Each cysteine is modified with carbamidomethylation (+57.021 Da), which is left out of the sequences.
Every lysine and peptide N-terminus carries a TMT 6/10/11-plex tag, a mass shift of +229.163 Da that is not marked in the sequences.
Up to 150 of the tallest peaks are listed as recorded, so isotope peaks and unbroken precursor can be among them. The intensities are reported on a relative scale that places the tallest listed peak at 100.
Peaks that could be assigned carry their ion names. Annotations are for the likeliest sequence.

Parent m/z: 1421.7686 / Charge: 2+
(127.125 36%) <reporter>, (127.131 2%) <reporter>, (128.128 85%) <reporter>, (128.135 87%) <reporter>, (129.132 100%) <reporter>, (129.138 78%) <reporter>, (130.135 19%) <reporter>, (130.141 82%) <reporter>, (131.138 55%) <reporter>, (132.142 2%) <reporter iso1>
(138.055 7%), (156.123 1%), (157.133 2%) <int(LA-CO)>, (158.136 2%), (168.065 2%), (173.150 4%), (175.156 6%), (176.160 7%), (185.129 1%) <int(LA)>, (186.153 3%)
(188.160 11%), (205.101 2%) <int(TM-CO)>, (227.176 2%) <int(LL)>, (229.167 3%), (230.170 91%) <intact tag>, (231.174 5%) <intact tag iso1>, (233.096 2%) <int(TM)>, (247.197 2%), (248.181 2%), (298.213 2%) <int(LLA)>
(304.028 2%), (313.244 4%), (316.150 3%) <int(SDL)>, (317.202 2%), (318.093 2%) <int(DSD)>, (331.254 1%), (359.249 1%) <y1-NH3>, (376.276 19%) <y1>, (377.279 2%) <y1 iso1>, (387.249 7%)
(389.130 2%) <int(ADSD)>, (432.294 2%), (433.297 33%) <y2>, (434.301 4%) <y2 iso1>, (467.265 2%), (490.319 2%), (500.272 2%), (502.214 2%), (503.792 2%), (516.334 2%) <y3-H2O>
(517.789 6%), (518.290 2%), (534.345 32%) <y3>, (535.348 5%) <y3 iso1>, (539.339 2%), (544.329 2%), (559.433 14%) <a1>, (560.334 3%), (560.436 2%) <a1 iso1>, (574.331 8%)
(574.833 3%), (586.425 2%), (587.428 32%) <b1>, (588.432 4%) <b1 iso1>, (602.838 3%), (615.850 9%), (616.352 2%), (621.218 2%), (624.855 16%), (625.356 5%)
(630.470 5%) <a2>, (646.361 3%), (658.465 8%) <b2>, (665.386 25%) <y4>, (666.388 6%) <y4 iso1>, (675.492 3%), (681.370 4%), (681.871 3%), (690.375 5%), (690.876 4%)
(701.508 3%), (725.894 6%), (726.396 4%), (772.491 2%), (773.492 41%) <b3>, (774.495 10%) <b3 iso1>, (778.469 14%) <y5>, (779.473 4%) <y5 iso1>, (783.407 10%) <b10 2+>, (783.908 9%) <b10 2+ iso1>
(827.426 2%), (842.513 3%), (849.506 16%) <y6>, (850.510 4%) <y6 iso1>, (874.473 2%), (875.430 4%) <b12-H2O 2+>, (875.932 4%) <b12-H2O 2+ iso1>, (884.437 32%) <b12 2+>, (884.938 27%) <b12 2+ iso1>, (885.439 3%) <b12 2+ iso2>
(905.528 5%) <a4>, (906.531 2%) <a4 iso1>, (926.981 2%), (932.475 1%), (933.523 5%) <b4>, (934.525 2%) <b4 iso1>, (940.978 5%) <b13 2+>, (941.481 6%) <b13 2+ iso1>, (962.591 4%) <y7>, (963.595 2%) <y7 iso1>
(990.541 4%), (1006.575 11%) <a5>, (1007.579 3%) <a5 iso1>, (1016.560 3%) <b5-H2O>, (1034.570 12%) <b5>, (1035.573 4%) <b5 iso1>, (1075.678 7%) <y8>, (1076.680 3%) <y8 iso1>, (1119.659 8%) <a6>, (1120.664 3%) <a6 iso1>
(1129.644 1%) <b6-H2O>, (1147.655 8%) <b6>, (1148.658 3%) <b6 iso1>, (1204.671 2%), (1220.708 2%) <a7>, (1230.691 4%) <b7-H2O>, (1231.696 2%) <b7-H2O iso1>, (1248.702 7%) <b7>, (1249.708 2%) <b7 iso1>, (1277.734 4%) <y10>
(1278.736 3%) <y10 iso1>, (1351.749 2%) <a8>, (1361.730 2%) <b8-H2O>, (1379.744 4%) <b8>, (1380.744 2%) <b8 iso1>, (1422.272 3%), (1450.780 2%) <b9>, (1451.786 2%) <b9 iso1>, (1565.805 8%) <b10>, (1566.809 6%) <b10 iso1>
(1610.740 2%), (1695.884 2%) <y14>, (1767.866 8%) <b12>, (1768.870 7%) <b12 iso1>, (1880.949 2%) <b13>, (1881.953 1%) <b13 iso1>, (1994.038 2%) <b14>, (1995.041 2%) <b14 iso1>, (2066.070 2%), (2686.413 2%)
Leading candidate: KADCTITMADSDLLALMTGK
Confidence: 99%
Elemental formula: C113[13C]12H215N26[15N]3O38S3 | Calculated mass: 2841.5259 Da | Precursor error: -1.1 ppm | Share of listed intensity explained: 86% | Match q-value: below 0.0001 | Observed mass: 2841.523 Da | Residues whose order the peaks leave open: S11-D12

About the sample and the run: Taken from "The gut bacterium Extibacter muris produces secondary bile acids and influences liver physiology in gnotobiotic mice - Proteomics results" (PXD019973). Organism: Mus musculus. Mice were colonized from birth with the minimal microbiota Oligo-MM with or without Extibacter muris and fed a low-fat or high-fat diet for eight weeks. Liver proteomes were measured by TMT-labelled untargeted proteomics to assess the effect of E. muris colonization. The sample: material: liver. Cleaved with trypsin. Measurements were performed with Q Exactive HF as the instrument.